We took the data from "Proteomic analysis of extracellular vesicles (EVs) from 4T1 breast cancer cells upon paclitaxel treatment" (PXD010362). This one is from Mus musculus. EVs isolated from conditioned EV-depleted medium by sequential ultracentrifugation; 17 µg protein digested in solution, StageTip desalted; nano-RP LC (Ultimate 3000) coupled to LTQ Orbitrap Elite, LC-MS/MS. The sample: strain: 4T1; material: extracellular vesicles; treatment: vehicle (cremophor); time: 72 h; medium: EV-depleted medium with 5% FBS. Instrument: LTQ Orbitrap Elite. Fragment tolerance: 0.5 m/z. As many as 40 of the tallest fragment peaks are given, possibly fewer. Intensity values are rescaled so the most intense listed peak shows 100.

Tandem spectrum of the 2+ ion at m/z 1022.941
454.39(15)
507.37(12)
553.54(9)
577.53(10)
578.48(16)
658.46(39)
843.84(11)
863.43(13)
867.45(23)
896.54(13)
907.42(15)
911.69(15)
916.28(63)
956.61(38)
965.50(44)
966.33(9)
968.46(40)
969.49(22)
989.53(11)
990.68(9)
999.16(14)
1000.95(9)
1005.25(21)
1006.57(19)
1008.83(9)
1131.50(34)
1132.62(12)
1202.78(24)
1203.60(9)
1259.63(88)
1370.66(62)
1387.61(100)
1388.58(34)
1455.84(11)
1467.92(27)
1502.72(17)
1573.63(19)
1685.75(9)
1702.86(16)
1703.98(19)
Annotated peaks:
* 507.37 = y4
* 578.48 = y5 +A
* 867.45 = y7 +C[Carbamidomethyl]E
* 968.46 = y8 +T
* 1131.50 = y9 +Y
* 1202.78 = y10 +A
* 1259.63 = y11 +G
* 1387.61 = y12 +Q
* 1502.72 = y13 +D
* 1573.63 = y14 +A
* 1702.86 = y15 +E
* 916.28 = y16^2 +K
* 965.50 = y17^2 +V
* 658.46 = b6
* 1467.92 = b13
* 1370.66 = y12-NH3
* 1685.75 = y15-NH3
* 956.61 = y17-H2O^2
* 454.39 = b4-H2O
* 896.54 = b9-H2O
* 969.49 = y8+i
* 1132.62 = y9+i
* 1203.60 = y10+i
* 1388.58 = y12+i
* 1703.98 = y15+i
Top candidate: DVKEADQGAYTC[Carbamidomethyl]EAMNSR
Confidence: confident
Modifications: carbamidomethylation on C12
Molecular formula: C81H129N25O33S2
Theoretical neutral mass: 2043.8626 Da
Share of listed intensity explained: 81%
Protein match: Basement membrane-specific heparan sulfate proteoglycan core protein (Hspg2, Q05793)
Position in protein: 468-485
Protein's organism: Mus musculus
Measured neutral mass: 2043.867 Da
Residues the ladder does not order: C12-E13, M15-R18